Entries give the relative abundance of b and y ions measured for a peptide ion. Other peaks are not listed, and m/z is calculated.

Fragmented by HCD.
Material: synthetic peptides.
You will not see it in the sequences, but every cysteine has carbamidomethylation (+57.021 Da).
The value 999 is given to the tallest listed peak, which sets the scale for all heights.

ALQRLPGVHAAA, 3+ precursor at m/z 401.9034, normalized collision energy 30
161.092	158 "y2"
185.128	486 "b2"
232.129	329 "y3"
235.148	302 "b4++"
291.690	53 "b5++"
311.669	171 "y7++"
369.188	408 "y4"
446.262	184 "y9++"
469.288	579 "b4"
486.791	394 "b9++"
510.291	999 "y10++"
522.309	197 "b10++"
525.278	118 "y6"
566.833	276 "y11++"
582.372	171 "b5"
622.331	539 "y7"
835.515	171 "b8"

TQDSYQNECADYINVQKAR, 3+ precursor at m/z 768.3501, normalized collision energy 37
175.119	380 "y1"
230.114	430 "b2"
246.156	250 "y2"
301.193	50 "y5++"
345.140	220 "b3"
374.251	250 "y3"
432.173	90 "b4"
502.310	410 "y4"
601.378	270 "y5"
715.421	999 "y6"
828.505	450 "y7"
991.568	719 "y8"
1106.595	470 "y9"
1177.632	430 "y10"
1337.663	380 "y11"
1466.706	170 "y12"
1580.749	160 "y13"

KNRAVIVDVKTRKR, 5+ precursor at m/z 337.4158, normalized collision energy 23
175.119	20 "y1"
263.180	999 "y6+++"
280.685	120 "y4++"
285.180	20 "b5++"
341.722	60 "b6++"
344.732	340 "y5++"
391.256	20 "b7++"
394.267	40 "y6++"
448.769	130 "b8++"
451.780	70 "y7++"
501.314	30 "y8++"
569.352	10 "b5"

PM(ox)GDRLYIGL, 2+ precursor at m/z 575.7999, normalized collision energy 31
132.102	330 "y1"
189.123	509 "y2"
245.095	240 "b2"
287.126	60 "b5++"
302.207	110 "y3"
343.668	170 "b6++"
417.144	30 "b4"
425.200	939 "b7++"
481.742	350 "b8++"
510.253	170 "b9++"
573.245	60 "b5"
686.329	150 "b6"
734.456	80 "y6"
849.392	759 "b7"
906.504	999 "y8"
962.476	320 "b8"
1019.498	210 "b9"
1053.540	519 "y9"

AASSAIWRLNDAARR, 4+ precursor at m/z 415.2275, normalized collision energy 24
143.081	90 "b2"
175.119	10 "y1"
237.151	90 "y4++"
424.242	20 "y10+++"
447.921	50 "y11+++"
476.932	130 "y12+++"
505.943	999 "y13+++"
529.622	260 "y14+++"
579.318	20 "y9++"
671.379	10 "y11++"

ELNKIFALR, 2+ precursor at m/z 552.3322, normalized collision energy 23
175.119	200 "y1"
243.140	180 "b4++"
288.203	60 "y2"
357.177	140 "b3"
359.240	170 "y3"
374.247	40 "y6++"
431.269	779 "y7++"
485.272	150 "b4"
487.811	360 "y8++"
506.309	969 "y4"
598.356	230 "b5"
619.393	999 "y5"
745.424	70 "b6"
747.488	310 "y6"
861.531	450 "y7"
929.545	50 "b8"

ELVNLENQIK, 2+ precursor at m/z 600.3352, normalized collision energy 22
147.113	230 "y1"
243.134	529 "b2"
260.197	90 "y2"
342.202	180 "b3"
388.255	50 "y3"
429.738	160 "y7++"
456.245	60 "b4"
479.272	400 "y8++"
502.298	280 "y4"
535.814	50 "y9++"
569.329	120 "b5"
631.341	739 "y5"
698.372	30 "b6"
744.425	370 "y6"
858.468	999 "y7"
957.536	539 "y8"
1053.557	60 "b9"

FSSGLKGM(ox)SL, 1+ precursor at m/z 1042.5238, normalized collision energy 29
235.108	50 "b2"
366.169	30 "y3"
379.161	270 "b4"
423.191	30 "y4"
492.245	759 "b5"
551.286	999 "y5"
620.340	519 "b6"
664.370	160 "y6"
677.362	659 "b7"
721.391	270 "y7"
808.423	370 "y8"
824.397	589 "b8"
895.455	110 "y9"
911.429	280 "b9"

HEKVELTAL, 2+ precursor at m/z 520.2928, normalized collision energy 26
132.102	230 "y1"
203.139	460 "y2"
267.109	140 "b2"
304.187	120 "y3"
368.703	90 "b6++"
419.227	430 "b7++"
454.745	999 "b8++"
623.315	140 "b5"
736.399	330 "b6"
773.477	120 "y7"
837.446	370 "b7"
902.519	150 "y8"
908.484	160 "b8"

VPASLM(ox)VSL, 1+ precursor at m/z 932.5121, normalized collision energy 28
197.128	50 "b2"
268.166	30 "b3"
318.202	10 "y3"
355.198	120 "b4"
465.238	120 "y4"
468.282	240 "b5"
578.322	40 "y5"
615.317	999 "b6"
665.354	30 "y6"
714.385	769 "b7"
736.391	10 "y7"
801.417	200 "b8"
833.444	280 "y8"

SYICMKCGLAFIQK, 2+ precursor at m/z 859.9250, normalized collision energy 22
251.103	366 "b2"
275.171	999 "y2"
364.187	366 "b3"
388.255	400 "y3"
524.217	433 "b4"
535.324	466 "y4"
606.361	400 "y5"
678.335	866 "y11++"
734.877	733 "y12++"
816.409	366 "y13++"
936.497	599 "y8"
1064.592	500 "y9"
1184.526	366 "b10"
1331.594	300 "b11"
1355.663	466 "y11"
1444.679	633 "b12"

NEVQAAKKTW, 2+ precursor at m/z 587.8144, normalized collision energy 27
205.097	370 "y1"
244.093	999 "b2"
306.145	350 "y2"
343.161	420 "b3"
434.240	230 "y3"
466.272	509 "y8++"
485.769	559 "b9++"
530.793	180 "y9++"
562.335	150 "y4"
613.294	130 "b6"
633.372	230 "y5"
704.409	619 "y6"
832.468	649 "y7"
869.484	300 "b8"
931.536	320 "y8"
970.532	180 "b9"

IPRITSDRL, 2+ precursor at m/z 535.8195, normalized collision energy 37
132.102	20 "y1"
211.144	10 "b2"
288.203	110 "y2"
367.245	30 "b3"
430.751	20 "y7++"
470.272	60 "b8++"
479.277	999 "y8++"
490.262	20 "y4"
591.310	90 "y5"
704.394	90 "y6"
783.436	160 "b7"